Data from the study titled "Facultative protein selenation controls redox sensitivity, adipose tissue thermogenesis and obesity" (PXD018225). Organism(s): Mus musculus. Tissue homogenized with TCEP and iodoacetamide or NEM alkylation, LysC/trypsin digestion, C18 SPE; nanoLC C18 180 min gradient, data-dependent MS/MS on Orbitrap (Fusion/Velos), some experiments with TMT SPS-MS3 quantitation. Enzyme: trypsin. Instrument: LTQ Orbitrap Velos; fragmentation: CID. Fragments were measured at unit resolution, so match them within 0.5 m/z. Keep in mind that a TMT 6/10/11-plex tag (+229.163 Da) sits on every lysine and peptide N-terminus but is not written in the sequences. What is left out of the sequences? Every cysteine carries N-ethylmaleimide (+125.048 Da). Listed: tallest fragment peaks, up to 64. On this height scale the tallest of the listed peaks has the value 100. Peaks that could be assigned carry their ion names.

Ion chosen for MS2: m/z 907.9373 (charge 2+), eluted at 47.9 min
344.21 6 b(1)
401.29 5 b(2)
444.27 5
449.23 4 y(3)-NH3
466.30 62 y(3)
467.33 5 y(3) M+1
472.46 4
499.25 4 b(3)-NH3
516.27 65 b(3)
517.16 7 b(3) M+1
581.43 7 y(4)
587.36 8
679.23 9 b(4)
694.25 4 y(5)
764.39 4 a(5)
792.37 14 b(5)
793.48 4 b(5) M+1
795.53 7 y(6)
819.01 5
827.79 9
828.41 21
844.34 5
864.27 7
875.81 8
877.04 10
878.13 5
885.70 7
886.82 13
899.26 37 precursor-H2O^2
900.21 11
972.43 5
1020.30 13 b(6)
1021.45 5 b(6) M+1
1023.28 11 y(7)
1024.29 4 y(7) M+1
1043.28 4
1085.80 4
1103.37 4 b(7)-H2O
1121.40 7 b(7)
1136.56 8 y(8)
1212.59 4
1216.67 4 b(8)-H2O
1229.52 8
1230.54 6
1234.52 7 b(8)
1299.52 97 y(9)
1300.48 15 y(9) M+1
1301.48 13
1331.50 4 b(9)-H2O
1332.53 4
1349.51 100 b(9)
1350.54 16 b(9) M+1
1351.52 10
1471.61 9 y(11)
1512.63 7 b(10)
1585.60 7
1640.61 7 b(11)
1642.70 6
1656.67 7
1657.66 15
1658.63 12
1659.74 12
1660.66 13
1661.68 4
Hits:
* NGDYLCTLDYQR, 99%
Mods: only the fixed ones
Molecular formula: C76[13C]4H120N19[15N]O26S
Calculated monoisotopic mass: 1813.8508 Da
Share of listed intensity explained: 69%
Bond coverage: 11 of 11
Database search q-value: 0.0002
Residues whose order the peaks leave open: none